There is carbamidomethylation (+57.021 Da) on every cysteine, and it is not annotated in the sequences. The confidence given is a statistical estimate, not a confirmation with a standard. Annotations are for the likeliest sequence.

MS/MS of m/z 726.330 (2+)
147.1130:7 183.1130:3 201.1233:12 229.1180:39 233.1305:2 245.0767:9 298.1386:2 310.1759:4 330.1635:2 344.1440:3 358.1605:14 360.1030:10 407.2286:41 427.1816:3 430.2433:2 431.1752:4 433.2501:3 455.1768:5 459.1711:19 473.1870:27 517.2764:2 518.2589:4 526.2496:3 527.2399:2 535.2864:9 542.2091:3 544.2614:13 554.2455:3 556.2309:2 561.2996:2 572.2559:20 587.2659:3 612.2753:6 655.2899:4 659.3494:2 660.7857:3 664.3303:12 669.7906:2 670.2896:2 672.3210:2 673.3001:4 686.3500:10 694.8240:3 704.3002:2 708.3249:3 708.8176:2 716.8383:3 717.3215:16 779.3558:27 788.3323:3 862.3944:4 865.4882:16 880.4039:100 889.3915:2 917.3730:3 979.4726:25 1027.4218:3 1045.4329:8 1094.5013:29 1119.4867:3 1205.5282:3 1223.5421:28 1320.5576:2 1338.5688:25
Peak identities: 147.1130 -> y1; 201.1233 -> a2; 229.1180 -> b2; 245.0767 -> internal DE; 310.1759 -> y2; 330.1635 -> a3; 344.1440 -> internal EDV; 358.1605 -> b3; 360.1030 -> internal DED; 407.2286 -> y3; 431.1752 -> internal DVTD; 455.1768 -> b4-H2O; 459.1711 -> internal DEDV; 473.1870 -> b4; 517.2764 -> y4-H2O; 518.2589 -> y4-NH3; 535.2864 -> y4; 544.2614 -> a5; 554.2455 -> b5-H2O; 572.2559 -> b5; 612.2753 -> y10^2; 655.2899 -> b6-H2O; 660.7857 -> y11-H2O^2; 664.3303 -> y5; 669.7906 -> y11^2; 670.2896 -> y11^2+i; 673.3001 -> b6; 717.3215 -> p-H2O^2; 779.3558 -> y6; 788.3323 -> b7; 862.3944 -> y7-H2O; 880.4039 -> y7; 917.3730 -> b8; 979.4726 -> y8; 1027.4218 -> b9-H2O; 1045.4329 -> b9; 1094.5013 -> y9; 1205.5282 -> y10-H2O; 1223.5421 -> y10; 1320.5576 -> y11-H2O; 1338.5688 -> y11
Top hit: IDEDVTDEQPYK
Confidence: 0.99
PTMs: none; Monoisotopic mass: 1450.6464 Da; Measured neutral mass: 1450.645 Da

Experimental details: The sample: run type: standard. Fragment ions were generated by HCD. Sample: chemically synthesised peptides.